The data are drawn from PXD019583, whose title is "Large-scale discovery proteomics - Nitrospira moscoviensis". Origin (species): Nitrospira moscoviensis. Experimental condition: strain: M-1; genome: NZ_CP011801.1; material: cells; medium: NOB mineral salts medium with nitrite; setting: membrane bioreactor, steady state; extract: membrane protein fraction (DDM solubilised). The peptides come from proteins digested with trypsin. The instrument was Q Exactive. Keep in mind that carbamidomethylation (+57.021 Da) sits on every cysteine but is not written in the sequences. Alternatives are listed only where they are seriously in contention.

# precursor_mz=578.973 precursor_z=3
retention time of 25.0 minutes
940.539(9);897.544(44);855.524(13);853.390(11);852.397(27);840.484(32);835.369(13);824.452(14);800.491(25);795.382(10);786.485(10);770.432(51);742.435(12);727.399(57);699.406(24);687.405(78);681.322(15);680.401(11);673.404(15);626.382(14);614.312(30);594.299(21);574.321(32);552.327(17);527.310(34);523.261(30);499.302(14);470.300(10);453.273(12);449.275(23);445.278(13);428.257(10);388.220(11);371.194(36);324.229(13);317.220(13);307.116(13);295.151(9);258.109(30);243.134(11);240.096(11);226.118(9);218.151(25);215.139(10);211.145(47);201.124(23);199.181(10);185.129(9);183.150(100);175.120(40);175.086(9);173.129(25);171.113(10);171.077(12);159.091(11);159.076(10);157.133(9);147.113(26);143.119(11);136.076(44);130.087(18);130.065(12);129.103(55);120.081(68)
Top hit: RAWLVSGIGNSASFNR
Posterior probability: 0.99
Mods: none | Share of listed intensity explained: 24% | Bond coverage: 9 of 15 | Measured neutral mass: 1733.897 Da
Peak assignments:
- 120.081: imm(F)
- 159.091: imm(W)
- 175.120: y(1)
- 523.261: y(4)
- 527.310: b(4)
- 594.299: y(5)
- 626.382: b(5)
- 681.322: y(6)
- 742.435: a(7)
- 770.432: b(7)
- 795.382: y(7)
- 835.369: y(8)-NH3
- 852.397: y(8)
- 940.539: b(9)
Likely also present: ADALIAATALAR/2 at m/z 578.84, with b(3) 258.109, b(4) 371.194, y(7) 673.404, b(8) 727.399, y(8) 786.485